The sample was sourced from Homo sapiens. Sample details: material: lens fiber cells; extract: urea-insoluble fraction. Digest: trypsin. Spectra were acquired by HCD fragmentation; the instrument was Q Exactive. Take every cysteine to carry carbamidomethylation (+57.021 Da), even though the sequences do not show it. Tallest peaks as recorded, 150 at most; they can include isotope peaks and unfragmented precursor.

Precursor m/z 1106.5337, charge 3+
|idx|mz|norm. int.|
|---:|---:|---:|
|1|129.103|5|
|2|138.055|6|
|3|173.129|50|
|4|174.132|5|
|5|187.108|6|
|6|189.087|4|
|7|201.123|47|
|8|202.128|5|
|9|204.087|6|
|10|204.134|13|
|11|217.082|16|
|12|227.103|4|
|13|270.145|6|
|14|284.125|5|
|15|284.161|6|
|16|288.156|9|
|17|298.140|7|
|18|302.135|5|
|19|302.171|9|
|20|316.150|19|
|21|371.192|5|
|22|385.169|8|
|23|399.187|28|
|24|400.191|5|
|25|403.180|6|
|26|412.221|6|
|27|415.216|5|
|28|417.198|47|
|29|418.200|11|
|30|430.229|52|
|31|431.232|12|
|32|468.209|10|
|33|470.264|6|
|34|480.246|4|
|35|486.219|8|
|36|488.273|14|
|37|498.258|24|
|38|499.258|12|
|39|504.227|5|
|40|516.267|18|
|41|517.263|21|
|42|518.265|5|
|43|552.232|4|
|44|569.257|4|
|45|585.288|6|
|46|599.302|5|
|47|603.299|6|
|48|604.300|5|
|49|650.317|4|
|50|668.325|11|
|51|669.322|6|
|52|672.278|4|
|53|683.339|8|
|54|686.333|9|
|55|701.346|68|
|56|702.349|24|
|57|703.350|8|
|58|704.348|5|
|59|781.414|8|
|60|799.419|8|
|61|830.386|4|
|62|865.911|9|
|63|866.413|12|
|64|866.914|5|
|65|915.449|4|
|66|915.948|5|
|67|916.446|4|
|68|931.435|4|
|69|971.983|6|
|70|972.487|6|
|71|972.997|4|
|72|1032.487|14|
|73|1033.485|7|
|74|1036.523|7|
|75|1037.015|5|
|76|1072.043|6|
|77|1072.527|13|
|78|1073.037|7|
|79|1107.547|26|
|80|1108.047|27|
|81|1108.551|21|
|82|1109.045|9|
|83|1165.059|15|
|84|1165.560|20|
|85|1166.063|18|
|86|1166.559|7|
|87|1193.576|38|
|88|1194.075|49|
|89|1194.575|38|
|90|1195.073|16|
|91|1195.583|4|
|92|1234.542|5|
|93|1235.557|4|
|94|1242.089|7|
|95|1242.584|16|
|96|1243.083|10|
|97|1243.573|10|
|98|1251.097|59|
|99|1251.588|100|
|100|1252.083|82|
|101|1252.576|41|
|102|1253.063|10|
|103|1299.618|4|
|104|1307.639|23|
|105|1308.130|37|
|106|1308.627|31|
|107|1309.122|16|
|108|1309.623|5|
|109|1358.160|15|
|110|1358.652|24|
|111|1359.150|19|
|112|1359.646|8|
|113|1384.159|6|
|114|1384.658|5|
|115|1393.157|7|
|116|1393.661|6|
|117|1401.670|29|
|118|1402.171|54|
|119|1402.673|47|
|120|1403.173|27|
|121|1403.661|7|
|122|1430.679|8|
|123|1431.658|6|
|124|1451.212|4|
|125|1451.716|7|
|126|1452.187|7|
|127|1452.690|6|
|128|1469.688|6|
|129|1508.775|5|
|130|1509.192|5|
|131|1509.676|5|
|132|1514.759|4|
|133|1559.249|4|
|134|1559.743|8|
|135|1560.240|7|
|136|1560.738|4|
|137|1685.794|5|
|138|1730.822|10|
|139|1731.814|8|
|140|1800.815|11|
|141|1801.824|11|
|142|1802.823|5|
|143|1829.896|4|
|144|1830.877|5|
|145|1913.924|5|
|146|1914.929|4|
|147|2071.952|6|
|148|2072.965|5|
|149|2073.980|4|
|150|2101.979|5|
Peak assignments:
  204.134 y2 +GK
  430.229 y4 +PE
  517.263 y5 +S
  701.346 y7 +PS
  830.386 y8 +E
  931.435 y9 +T
  1032.487 y10 +T
  1234.542 y12 +SD
  1430.679 y14 +PV
  1730.822 y17 +SGR
  865.911 y17 2+
  1829.896 y18 +V
  915.449 y18 2+
  971.983 y19 2+ +L
  1036.523 y20 2+ +E
  1072.043 y21 2+ +A
  1165.059 y23 2+ +N[Deamidated]A
  1193.576 y24 2+ +G
  1251.097 y25 2+ +D
  1307.639 y26 2+ +I
  1358.160 y27 2+ +T
  1401.670 y28 2+ +S
  1451.212 y29 2+ +V
  1559.249 y31 2+ +TD
  201.123 b2 +TV
  302.171 b3 +T
  417.198 b4 +D
  516.267 b5 +V
  603.299 b6 +S
  129.103 y1-H2O
  187.108 y2-NH3
  316.150 y3-NH3
  412.221 y4-H2O
  683.339 y7-H2O
  1242.089 y25-H2O 2+
  1242.584 y25-NH3 2+
  284.161 b3-H2O
  399.187 b4-H2O
  498.258 b5-H2O
  585.288 b6-H2O
  686.333 b7-H2O
  799.419 b8-H2O
  173.129 a2
  488.273 a5
  189.087 int ST
  217.082 int TD
  227.103 int EP
  270.145 int VST-H2O
  284.125 int PEG
  288.156 int VST
  302.135 int DVS
  403.180 int TDVS
  415.216 int VTDV
  174.132 a2 M+1
  202.128 b2 M+1
  400.191 b4-H2O M+1
  418.200 b4 M+1
  431.232 y4 M+1
  499.258 b5-H2O M+1
  518.265 y5 M+1
  702.349 y7 M+1
  703.350 y7 M+2
  704.348 y7 M+3
  866.413 y17 2+ M+1
  866.914 y17 2+ M+2
  915.948 y18 2+ M+1
  916.446 y18 2+ M+2
  972.487 y19 2+ M+1
  1033.485 y10 M+1
  1165.560 y23 2+ M+1
  1166.063 y23 2+ M+2
  1166.559 y23 2+ M+3
  1194.075 y24 2+ M+1
  1194.575 y24 2+ M+2
  1195.073 y24 2+ M+3
  1243.083 y25-NH3 2+ M+1
  1251.588 y25 2+ M+1
  1252.083 y25 2+ M+2
  1252.576 y25 2+ M+3
  1308.130 y26 2+ M+1
  1308.627 y26 2+ M+2
  1309.122 y26 2+ M+3
  1358.652 y27 2+ M+1
  1359.150 y27 2+ M+2
  1359.646 y27 2+ M+3
  1402.171 y28 2+ M+1
  1402.673 y28 2+ M+2
  1403.173 y28 2+ M+3
  1451.716 y29 2+ M+1
  1559.743 y31 2+ M+1
  1560.240 y31 2+ M+2
  1560.738 y31 2+ M+3
  1731.814 y17 M+1
Peptide call: TVTDVSTIDGN[Deamidated]AAELVSGRPVSDTTEPSSPEGK
Conf.: highly likely, 85%
Next best: nothing close
Matched intensity: 80%; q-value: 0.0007; Neutral mass: 3316.579 Da; Residues whose order the peaks leave open: T1-V2, N11-A12, S17-R19, P20-V21, S22-D23, P27-S28, P30-E31, G32-K33